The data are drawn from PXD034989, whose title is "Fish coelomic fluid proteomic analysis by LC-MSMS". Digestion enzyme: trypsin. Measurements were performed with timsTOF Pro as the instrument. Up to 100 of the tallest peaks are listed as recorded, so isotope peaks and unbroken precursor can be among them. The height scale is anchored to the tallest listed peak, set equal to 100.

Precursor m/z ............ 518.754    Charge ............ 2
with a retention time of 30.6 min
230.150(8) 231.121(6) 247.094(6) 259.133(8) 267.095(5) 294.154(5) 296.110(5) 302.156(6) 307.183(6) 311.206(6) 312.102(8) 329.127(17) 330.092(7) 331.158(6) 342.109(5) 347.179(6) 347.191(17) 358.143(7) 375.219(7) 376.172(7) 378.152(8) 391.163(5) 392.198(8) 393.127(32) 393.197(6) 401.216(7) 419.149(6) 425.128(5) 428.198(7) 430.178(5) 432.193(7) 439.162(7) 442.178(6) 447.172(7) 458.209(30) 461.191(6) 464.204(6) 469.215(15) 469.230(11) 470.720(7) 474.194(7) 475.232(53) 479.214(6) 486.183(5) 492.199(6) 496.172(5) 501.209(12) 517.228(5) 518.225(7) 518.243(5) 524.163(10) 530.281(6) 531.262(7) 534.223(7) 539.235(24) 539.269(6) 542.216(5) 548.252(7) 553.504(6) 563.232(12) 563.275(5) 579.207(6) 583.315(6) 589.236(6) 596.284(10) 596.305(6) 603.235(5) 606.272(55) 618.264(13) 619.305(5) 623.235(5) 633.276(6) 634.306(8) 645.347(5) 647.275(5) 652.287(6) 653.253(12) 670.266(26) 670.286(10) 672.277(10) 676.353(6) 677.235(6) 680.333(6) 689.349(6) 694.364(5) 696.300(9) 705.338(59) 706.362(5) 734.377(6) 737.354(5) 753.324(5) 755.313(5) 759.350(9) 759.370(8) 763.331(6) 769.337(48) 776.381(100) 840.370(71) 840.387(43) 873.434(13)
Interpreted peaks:
* 392.198 = y(3)
* 539.235 = y(4)
* 670.266 = y(5)
* 769.337 = y(6)
* 840.370 = y(7)
* 469.215 = y(8)++
* 759.350 = b(7)
* 475.232 = y(4)-CH4SO
* 606.272 = y(5)-CH4SO
* 653.253 = y(5)-NH3
* 705.338 = y(6)-CH4SO
Assignment: VPAVMM[Oxidation]NMK (confidence 50%); or VPAVMMNM[Oxidation]K (confidence 50%)
Source protein: Thyroxine-binding globulin (LOC116065880, A0A8C9YIC8); Protein positions: 242-250; Observed mass: 1035.493 Da